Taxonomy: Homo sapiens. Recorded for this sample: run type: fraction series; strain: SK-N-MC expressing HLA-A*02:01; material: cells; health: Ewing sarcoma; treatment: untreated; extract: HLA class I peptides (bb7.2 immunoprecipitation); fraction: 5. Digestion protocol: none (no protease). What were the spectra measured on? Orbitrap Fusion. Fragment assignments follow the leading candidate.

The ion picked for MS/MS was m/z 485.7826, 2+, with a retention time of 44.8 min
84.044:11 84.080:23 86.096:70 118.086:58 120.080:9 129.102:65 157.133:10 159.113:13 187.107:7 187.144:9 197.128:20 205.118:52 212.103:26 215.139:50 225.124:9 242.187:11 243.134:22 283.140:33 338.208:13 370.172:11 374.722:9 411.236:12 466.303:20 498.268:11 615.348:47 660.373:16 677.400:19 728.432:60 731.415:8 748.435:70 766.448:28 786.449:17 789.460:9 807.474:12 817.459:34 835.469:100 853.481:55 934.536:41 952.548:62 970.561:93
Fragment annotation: immonium E-H2O 84.044; immonium K-NH3 84.080; immonium L/I 86.096; y1+ 118.086; y2-H2O+ 187.107; y2+ 205.118; internal-PN 212.103; a2+ 215.139; b2-H2O+ 225.124; internal-LK 242.187; b2+ 243.134; internal-PNA 283.140; b3-H2O+ 338.208; internal-PNAS 370.172; b7-H2O++ 374.722; internal-KPNA 411.236; b4-H2O+ 466.303; y6+ 615.348; b6-H2O+ 677.400; y7+ 728.432; b7-H2O+ 748.435; b7+ 766.448; b8-H2O+ 835.469; b8+ 853.481; prec+ 970.561
Match: ELLKPNASV
Probability correct: 0.99
Explained intensity: 73% | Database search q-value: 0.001 | Organism: Homo sapiens | Order taken from the database: E1-L2, K4-A7